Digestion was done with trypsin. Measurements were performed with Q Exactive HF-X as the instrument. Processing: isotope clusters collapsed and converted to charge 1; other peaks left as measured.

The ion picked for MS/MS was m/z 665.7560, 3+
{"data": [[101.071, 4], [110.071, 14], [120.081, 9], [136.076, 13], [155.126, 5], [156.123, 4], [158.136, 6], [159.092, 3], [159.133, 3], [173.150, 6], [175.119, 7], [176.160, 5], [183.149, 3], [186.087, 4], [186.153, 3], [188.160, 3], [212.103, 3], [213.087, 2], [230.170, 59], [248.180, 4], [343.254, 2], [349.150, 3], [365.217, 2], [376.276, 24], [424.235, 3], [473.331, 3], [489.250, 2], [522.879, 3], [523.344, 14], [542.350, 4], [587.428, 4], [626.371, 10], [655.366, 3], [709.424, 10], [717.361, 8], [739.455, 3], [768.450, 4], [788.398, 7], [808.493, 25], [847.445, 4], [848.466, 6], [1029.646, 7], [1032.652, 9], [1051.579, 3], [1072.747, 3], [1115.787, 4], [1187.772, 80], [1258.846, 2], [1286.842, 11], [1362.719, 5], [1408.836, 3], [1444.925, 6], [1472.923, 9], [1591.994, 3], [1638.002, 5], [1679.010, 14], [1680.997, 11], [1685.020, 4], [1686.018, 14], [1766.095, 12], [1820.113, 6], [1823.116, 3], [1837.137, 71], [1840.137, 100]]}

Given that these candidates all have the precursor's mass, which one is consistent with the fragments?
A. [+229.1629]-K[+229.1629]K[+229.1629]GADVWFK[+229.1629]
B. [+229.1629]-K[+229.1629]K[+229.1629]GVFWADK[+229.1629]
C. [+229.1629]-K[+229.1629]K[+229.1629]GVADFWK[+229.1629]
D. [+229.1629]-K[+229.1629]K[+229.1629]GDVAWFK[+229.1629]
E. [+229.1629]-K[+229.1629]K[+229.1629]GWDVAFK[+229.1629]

Chosen: A ([+229.1629]-K[+229.1629]K[+229.1629]GADVWFK[+229.1629]). b and y ion matches: 11 for A, 4 for B, 6 for C, 8 for D and 7 for E.

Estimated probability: 99%
Marked peaks:
ion	m/z
y1	376.276
y2	523.344
y3	709.424
y4	808.493
y7	1051.579
y8	1408.836
b1	587.428
b4	1072.747
b5	1187.772
b6	1286.842
b7	1472.923
a6	1258.846
a7	1444.925
immonium F	120.081
immonium W	159.092
cleaved tag	230.170